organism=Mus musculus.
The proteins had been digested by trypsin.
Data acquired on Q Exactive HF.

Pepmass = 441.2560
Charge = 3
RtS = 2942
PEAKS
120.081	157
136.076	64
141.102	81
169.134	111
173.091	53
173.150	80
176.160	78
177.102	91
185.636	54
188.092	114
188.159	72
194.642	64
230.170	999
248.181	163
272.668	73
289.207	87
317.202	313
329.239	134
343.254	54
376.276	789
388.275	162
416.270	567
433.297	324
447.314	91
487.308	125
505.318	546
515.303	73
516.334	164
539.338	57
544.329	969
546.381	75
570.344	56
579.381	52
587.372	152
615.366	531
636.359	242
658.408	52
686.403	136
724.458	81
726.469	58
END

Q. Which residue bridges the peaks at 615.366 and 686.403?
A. Gap: 71.037 | Match: alanine (A) | Residue mass: 71.037

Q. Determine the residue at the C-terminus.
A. Lysine (K)

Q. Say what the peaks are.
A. tag ion 230.170 | a1 289.207 | b1 317.202 | y1 376.276 | a2 388.275 | b2 416.270 | y2-H2O 487.308 | y2 505.318 | a3 516.334 | b3 544.329 | a4 587.372 | b4 615.366 | y3 636.359 | a5 658.408 | b5 686.403

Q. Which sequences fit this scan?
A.
1) (+229.16)-SVQAAMEK(+229.16), probability 99%

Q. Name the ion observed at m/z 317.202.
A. m/z 317.202 is b1: the first residue (S), charge 1+.

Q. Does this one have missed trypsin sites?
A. No site was missed.

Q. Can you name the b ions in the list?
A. b1, b2, b3, b4 and b5.